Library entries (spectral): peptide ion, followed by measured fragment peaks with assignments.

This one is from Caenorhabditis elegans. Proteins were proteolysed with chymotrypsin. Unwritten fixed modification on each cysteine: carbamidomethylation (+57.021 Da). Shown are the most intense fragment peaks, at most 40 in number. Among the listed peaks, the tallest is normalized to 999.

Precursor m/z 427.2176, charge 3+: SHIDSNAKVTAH
Mz 129.103 Int 331
Mz 152.082 Int 77
Mz 156.077 Int 858 y1
Mz 166.061 Int 90
Mz 167.093 Int 110
Mz 179.093 Int 84
Mz 183.113 Int 66
Mz 195.088 Int 94
Mz 197.104 Int 187 a2
Mz 200.140 Int 50 int. AK
Mz 202.083 Int 50 int. SN
Mz 207.088 Int 79 b2-18
Mz 208.072 Int 240
Mz 209.104 Int 66 y2-18
Mz 223.156 Int 101 int. HI-28
Mz 225.099 Int 999 b2
Mz 227.114 Int 317 y2
Mz 229.119 Int 86 int. ID
Mz 251.151 Int 60 int. HI
Mz 317.110 Int 48 int. DSN
Mz 320.173 Int 38 b3-18
Mz 328.162 Int 276 y3
Mz 338.183 Int 194 b3
Mz 366.178 Int 51 int. HID
Mz 388.147 Int 85 int. DSNA
Mz 400.257 Int 48 int. AKVT
Mz 409.220 Int 44 y4-18
Mz 522.232 Int 78 b5-18
Mz 540.243 Int 75 b5
Mz 555.326 Int 169 y5
Mz 597.301 Int 38
Mz 615.311 Int 44
Mz 626.363 Int 89 y6
Mz 636.274 Int 54 b6-18
Mz 638.291 Int 41
Mz 654.286 Int 65 b6
Mz 725.322 Int 67 b7
Mz 827.438 Int 90 y8
Mz 905.413 Int 167
Mz 942.466 Int 96 y9
Posterior probability: 99%

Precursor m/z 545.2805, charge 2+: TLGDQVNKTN
Mz 110.071 Int 75
Mz 118.086 Int 40
Mz 120.081 Int 32
Mz 129.102 Int 428
Mz 130.050 Int 32
Mz 133.061 Int 73 y1
Mz 136.076 Int 48
Mz 143.118 Int 46
Mz 156.077 Int 63
Mz 159.077 Int 39
Mz 175.108 Int 49
Mz 182.082 Int 36
Mz 185.129 Int 37
Mz 187.144 Int 999 a2
Mz 202.083 Int 37
Mz 209.093 Int 41
Mz 215.139 Int 183 b2
Mz 222.116 Int 87
Mz 226.119 Int 75
Mz 234.109 Int 57 y2
Mz 243.146 Int 149 int. NK
Mz 286.141 Int 31 int. LGD
Mz 301.115 Int 94 int. GDQ
Mz 341.219 Int 34
Mz 344.194 Int 46 y3-18
Mz 362.204 Int 69 y3
Mz 372.189 Int 46
Mz 400.185 Int 48 int. GDQV
Mz 435.266 Int 65
Mz 459.221 Int 41 y4-17
Mz 476.248 Int 145 y4
Mz 575.317 Int 82 y5
Mz 686.351 Int 62 y6-17
Mz 703.374 Int 33 y6
Mz 720.351 Int 31
Mz 743.371 Int 81
Mz 858.403 Int 84 y8-17
Mz 869.526 Int 86
Mz 871.449 Int 33
Mz 875.425 Int 188 y8
Posterior probability: 99%